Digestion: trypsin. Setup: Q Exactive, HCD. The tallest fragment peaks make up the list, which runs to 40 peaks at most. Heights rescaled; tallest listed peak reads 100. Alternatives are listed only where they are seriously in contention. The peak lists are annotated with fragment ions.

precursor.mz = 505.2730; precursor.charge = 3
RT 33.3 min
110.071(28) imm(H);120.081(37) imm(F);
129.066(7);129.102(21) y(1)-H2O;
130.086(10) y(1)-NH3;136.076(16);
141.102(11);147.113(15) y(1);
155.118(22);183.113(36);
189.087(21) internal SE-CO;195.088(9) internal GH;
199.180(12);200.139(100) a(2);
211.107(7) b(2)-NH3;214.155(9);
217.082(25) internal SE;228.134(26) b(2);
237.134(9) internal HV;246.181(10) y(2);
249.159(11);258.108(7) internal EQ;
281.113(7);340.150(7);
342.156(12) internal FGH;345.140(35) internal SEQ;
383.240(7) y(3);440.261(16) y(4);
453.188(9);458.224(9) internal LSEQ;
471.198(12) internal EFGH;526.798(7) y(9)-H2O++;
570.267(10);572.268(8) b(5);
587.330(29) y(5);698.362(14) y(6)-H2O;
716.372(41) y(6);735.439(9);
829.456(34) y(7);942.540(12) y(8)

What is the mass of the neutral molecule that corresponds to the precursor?
1512.797 Da, where the mass equals 3 times (m/z − 1.00728).

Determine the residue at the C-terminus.
Lysine, written K.

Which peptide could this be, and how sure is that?
* NLSEQIIEFGHVK	0.99